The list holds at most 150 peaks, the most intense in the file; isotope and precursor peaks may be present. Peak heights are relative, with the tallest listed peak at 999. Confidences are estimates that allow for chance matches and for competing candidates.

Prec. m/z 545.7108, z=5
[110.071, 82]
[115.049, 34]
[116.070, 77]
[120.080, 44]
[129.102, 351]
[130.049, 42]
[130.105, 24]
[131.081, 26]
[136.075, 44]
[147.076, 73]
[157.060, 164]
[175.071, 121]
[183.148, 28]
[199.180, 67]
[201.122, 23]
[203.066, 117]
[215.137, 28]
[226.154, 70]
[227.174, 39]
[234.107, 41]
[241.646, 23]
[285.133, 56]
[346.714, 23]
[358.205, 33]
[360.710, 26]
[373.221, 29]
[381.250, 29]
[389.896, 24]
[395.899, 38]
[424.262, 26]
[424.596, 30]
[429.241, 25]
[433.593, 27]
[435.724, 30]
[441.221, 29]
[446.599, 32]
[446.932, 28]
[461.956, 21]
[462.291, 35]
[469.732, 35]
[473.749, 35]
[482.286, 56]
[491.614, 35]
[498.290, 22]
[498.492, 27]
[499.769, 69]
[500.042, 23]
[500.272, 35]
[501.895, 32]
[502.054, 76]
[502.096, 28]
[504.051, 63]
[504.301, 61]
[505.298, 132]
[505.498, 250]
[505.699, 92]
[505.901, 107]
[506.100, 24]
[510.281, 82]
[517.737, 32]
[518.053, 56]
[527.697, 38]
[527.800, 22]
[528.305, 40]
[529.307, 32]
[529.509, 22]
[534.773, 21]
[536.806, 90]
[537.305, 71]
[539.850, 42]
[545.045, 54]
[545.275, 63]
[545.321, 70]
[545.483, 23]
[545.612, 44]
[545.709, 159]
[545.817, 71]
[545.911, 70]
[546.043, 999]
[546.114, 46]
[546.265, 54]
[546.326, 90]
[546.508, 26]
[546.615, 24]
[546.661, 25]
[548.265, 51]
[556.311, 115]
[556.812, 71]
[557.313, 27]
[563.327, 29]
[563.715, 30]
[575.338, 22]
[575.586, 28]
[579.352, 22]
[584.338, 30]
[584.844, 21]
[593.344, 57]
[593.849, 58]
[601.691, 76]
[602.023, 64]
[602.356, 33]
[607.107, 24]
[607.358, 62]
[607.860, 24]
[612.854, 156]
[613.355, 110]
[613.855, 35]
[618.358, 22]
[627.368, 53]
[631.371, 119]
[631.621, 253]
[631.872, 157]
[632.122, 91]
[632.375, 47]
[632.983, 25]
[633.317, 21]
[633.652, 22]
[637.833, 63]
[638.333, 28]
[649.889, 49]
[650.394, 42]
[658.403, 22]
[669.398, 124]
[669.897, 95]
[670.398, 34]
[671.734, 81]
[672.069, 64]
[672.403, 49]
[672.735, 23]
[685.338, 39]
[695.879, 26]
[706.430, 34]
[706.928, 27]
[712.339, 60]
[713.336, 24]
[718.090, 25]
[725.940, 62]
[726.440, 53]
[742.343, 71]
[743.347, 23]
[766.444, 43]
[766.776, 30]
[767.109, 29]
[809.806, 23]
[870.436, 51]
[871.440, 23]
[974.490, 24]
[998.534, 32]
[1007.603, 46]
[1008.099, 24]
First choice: SDPKFHPLHSKIIIIKKGHAKDSQ [almost certain]
Monoisotopic mass: 2723.5235 Da
Precursor mass error: -2.2 ppm
Backbone bonds with an ion: 15 of 23
Protein match: Insulin-like growth factor-binding protein 3 (IGFBP3, P17936)
Observed mass: 2723.518 Da
Labelled peaks:
| m/z | ion |
|---|---|
| 110.071 | imm. H |
| 120.080 | imm. F |
| 130.049 | y1-NH3 |
| 147.076 | y1 |
| 175.071 | a2 |
| 203.066 | b2 |
| 234.107 | y2 |
| 373.221 | int. PKF |
| 435.724 | y8 2+ |
| 446.599 | y12 3+ |
| 446.932 | y12 3+ isotope |
| 499.769 | y9 2+ |
| 500.272 | y9 2+ isotope |
| 505.298 | y22 5+ |
| 505.498 | y22 5+ isotope |
| 505.699 | y22 5+ 2nd isotope |
| 505.901 | y22 5+ 3rd isotope |
| 510.281 | int. PKFH |
| 528.305 | y23 5+ |
| 545.709 | prec 5+ |
| 545.911 | prec 5+ isotope |
| 546.114 | prec 5+ 2nd isotope |
| 548.265 | y5 |
| 556.311 | y10 2+ |
| 556.812 | y10 2+ isotope |
| 557.313 | y10 2+ 2nd isotope |
| 563.327 | int. PLHSK |
| 601.691 | y16 3+ |
| 602.023 | y16 3+ isotope |
| 602.356 | y16 3+ 2nd isotope |
| 612.854 | y11 2+ |
| 613.355 | y11 2+ isotope |
| 613.855 | y11 2+ 2nd isotope |
| 637.833 | b11 2+ |
| 638.333 | b11 2+ isotope |
| 669.398 | y12 2+ |
| 669.897 | y12 2+ isotope |
| 670.398 | y12 2+ 2nd isotope |
| 671.734 | y18 3+ |
| 672.069 | y18 3+ isotope |
| 672.403 | y18 3+ 2nd isotope |
| 672.735 | y18 3+ 3rd isotope |
| 712.339 | b6 |
| 713.336 | b6 isotope |
| 725.940 | y13 2+ |
| 726.440 | y13 2+ isotope |
| 742.343 | y7 |
| 743.347 | y7 isotope |
| 766.444 | y20 3+ |
| 766.776 | y20 3+ isotope |
| 767.109 | y20 3+ 2nd isotope |
| 870.436 | y8 |
| 871.440 | y8 isotope |
| 998.534 | y9 |

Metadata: organism=Homo sapiens. Experimental condition: material: tumor tissue; clinical group: clear cell renal cell carcinoma; extract: HLA class II peptides (Tü39 and L243 immunoprecipitation). Undigested sample; no protease applied. For these measurements the instrument was LTQ Orbitrap and fragmentation was done by HCD.